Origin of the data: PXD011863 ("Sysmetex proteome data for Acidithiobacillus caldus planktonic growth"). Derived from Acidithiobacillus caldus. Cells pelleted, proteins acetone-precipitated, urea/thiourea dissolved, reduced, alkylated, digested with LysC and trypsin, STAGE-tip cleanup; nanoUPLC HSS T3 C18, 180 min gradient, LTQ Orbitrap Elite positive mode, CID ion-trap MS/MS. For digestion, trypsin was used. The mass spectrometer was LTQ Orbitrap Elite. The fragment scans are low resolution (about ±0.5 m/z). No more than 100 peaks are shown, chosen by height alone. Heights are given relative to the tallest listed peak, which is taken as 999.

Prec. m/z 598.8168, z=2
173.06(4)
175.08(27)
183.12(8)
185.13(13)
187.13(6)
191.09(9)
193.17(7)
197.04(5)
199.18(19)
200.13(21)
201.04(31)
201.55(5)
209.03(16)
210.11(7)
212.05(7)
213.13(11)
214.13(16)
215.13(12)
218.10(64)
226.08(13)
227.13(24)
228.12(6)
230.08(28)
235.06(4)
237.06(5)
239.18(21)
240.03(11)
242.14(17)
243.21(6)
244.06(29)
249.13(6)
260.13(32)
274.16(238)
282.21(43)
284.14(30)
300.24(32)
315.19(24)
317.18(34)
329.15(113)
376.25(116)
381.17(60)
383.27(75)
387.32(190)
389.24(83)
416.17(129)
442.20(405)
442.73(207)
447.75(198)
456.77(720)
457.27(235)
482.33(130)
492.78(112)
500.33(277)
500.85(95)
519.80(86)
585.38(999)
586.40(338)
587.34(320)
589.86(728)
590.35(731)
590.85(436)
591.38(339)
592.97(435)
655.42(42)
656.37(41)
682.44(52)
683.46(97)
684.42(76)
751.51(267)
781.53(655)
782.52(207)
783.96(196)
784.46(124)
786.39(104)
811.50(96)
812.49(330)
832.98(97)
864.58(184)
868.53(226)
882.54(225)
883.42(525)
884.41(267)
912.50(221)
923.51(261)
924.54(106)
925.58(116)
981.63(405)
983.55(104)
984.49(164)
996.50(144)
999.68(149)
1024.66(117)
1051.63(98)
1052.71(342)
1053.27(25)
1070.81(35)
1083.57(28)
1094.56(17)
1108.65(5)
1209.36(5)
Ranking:
* VGGDSPVPVDVR | 99%
Elemental formula: C51H85N15O18
Calculated mass: 1195.6197 Da
Mass error: -0.5 ppm
Share of listed intensity explained: 29%
Bonds covered: 7 of 11
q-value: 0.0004
Source protein: Transcriptional regulator (BAE27_15010, A0A1E7YIX6)
Protein positions: 262-273
Observed mass: 1195.619 Da
Peak labels: 175.08 y1 | 274.16 y2 | 389.24 y3 | 585.38 y5 | 781.53 y7 | 868.53 y8 | 983.55 y9 | 329.15 b4 | 416.17 b5 | 923.51 b10 | 589.86 parent-H2O++ | 586.40 y5 iso1 | 782.52 y7 iso1 | 924.54 b10 iso1